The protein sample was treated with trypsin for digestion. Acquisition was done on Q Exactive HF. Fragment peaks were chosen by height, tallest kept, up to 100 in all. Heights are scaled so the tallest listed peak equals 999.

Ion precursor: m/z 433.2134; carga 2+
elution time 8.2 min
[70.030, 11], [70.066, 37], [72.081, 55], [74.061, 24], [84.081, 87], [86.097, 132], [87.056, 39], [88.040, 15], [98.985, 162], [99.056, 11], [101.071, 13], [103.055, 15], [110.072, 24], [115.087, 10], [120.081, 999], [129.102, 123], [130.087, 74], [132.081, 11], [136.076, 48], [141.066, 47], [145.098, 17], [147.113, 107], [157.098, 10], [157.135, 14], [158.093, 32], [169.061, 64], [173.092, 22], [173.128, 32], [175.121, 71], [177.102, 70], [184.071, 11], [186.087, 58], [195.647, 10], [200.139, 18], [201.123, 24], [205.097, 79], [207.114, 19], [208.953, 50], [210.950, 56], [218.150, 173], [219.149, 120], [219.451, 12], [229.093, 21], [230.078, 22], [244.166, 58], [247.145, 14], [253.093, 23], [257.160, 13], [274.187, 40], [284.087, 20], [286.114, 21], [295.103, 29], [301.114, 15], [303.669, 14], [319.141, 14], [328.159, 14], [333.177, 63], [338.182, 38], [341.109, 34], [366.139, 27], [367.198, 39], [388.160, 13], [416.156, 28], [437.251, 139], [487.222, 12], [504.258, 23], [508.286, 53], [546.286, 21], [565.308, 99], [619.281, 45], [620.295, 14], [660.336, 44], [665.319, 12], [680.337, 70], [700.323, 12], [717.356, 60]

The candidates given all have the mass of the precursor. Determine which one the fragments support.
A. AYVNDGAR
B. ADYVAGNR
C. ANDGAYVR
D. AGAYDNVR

ANDGAYVR (C). Count of matched b and y ions: 1 for A, 1 for B, 8 for C and 2 for D.

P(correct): 99%
Fragment annotation: immonium V (72.081), immonium N (87.056), immonium D (88.040), immonium Y (136.076), a2 (158.093), b2-NH3 (169.061), y1 (175.121), b2 (186.087), y2-NH3 (257.160), y2 (274.187), b3-NH3 (284.087), b3 (301.114), b4-NH3 (341.109), y3 (437.251), y4 (508.286), y5 (565.308), y6 (680.337)